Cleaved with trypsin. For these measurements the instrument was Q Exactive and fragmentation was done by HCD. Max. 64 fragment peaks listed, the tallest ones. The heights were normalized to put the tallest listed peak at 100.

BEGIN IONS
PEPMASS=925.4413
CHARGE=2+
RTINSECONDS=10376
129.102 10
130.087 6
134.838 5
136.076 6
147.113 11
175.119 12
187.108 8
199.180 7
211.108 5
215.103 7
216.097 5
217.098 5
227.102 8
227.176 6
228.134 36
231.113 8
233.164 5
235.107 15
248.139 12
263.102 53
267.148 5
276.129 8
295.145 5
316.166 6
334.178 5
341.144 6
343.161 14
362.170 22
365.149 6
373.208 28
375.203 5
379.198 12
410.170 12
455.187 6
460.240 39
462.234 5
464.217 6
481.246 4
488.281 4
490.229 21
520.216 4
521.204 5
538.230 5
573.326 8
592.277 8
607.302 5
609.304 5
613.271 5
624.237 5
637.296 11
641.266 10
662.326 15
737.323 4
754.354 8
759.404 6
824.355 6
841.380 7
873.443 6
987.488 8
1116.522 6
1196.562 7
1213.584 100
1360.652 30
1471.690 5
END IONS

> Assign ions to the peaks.
147.113 -> y1; 373.208 -> y3; 460.240 -> y4; 573.326 -> y5; 759.404 -> y6; 873.443 -> y7; 987.488 -> y8; 1116.522 -> y9; 1213.584 -> y10; 1360.652 -> y11; 263.102 -> b2; 362.170 -> b3; 490.229 -> b4; 637.296 -> b5; 129.102 -> y1-H2O; 130.087 -> y1-NH3; 1196.562 -> y10-NH3; 1471.690 -> y12-NH3; 235.107 -> a2; 334.178 -> a3; 462.234 -> a4; 609.304 -> a5; 187.108 -> internal-DV-CO; 215.103 -> internal-DV; 227.102 -> internal-PE; 228.134 -> internal-VQ; 341.144 -> internal-PEN; 343.161 -> internal-DVQ; 375.203 -> internal-VQF; 455.187 -> internal-PENN; 641.266 -> internal-PENNW; 754.354 -> internal-PENNWI

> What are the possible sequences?
FDVQFPENNWISPEK [firm, 99%]

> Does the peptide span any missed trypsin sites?
It has none.

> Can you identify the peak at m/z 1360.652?
m/z 1360.652 is due to y11, that is, the last 11 residues (FPENNWISPEK), charge 1+.

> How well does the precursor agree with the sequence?
Against the calculated m/z of 925.4414, the error is -0.1 ppm.